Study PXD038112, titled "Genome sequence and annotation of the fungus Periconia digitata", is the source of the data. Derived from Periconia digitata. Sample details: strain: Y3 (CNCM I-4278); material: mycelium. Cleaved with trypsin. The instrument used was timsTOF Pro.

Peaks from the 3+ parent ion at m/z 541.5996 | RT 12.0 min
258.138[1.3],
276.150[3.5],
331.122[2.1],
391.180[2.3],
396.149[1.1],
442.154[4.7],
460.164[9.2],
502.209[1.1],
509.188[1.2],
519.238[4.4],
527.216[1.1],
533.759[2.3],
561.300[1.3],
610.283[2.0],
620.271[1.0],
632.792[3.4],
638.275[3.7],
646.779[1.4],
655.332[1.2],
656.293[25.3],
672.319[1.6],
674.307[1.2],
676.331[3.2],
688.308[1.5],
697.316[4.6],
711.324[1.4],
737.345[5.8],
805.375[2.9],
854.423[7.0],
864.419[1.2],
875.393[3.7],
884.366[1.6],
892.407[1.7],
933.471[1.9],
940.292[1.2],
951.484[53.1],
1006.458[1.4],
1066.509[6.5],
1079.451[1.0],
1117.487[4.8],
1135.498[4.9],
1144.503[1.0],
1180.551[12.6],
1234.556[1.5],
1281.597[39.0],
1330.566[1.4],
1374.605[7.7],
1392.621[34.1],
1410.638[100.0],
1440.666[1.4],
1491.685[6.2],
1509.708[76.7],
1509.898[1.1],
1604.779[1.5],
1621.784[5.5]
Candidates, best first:
1. IVETNDPVVHQDEK | 99%
Mods: none
Explained intensity: 83%
Backbone bonds with an ion: 11 of 13
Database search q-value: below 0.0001
Protein match: Major facilitator superfamily (MFS) profile domain-containing protein (PDIGIT_LOCUS361, A0A9W4U451)
Position in protein: 198-211
Protein's organism: Periconia digitata
Neutral mass: 1621.777 Da
Fragment assignments: 276.15 is y2 | 331.12 is internal TND | 391.18 is y3 | 460.16 is internal ETND | 502.21 is y4-NH3 | 519.24 is y4 | 533.76 is y9++ | 632.79 is y11-NH3++ | 656.29 is y5 | 672.32 is b6 | 697.32 is y12-NH3++ | 854.42 is y7 | 933.47 is y8-H2O | 951.48 is y8 | 1066.51 is y9 | 1180.55 is y10 | 1281.60 is y11 | 1392.62 is y12-H2O | 1410.64 is y12 | 1491.69 is y13-H2O | 1509.71 is y13